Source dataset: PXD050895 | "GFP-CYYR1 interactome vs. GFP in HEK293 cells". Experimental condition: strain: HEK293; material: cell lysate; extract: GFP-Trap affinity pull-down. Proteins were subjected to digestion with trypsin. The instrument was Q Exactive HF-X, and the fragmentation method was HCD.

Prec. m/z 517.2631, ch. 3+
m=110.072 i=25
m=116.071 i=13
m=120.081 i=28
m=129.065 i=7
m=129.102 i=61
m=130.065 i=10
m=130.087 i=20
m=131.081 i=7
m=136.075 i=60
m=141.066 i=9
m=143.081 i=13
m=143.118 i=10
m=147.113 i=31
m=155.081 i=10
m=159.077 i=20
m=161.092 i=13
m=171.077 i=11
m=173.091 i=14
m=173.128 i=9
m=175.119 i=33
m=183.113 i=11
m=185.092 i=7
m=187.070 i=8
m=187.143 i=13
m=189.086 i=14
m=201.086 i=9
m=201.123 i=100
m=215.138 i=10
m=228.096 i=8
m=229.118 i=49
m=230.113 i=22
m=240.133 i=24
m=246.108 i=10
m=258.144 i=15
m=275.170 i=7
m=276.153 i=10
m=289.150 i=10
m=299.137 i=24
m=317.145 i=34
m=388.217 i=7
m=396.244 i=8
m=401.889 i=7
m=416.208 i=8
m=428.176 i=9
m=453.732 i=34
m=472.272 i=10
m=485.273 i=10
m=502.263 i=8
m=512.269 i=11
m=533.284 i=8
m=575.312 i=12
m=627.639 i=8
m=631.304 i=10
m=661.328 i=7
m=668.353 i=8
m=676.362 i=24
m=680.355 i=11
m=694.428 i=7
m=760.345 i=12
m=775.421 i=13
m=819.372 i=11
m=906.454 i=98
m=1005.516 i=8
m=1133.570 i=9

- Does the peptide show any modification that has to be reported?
  None.

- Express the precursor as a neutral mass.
  Using (m/z − 1.00728) × 3, the mass is 1548.767 Da.

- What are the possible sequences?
  VESTGAVPEFKEEK
Assignment confidence: 99%

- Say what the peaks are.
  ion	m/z
y1	147.113
y2	276.153
y4	533.284
y5	680.355
y7	906.454
y7^2	453.732
y8	1005.516
y10	1133.570
y12^2	661.328
b2	229.118
y1-18	129.102
y1-17	130.087
y2-18	258.144
y2-17^2	130.065
a2	201.123
internal-STG-18	228.096
internal-TGA	230.113
internal-STG	246.108
internal-STGA	317.145
internal-PEFK	502.263
internal-PEFKE	631.304
internal-PEFKEE	760.345
F immonium	120.081

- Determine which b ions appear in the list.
  b2.

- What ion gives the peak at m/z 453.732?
  m/z 453.732 corresponds to y7^2, i.e. the last 7 residues (PEFKEEK), charge 2+.

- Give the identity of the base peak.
  mz=201.123; ion=a2; description=the first 2 residues (VE), charge 1+, minus CO

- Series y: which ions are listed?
  y1, y2, y4, y5, y7, y8, y10 and y12.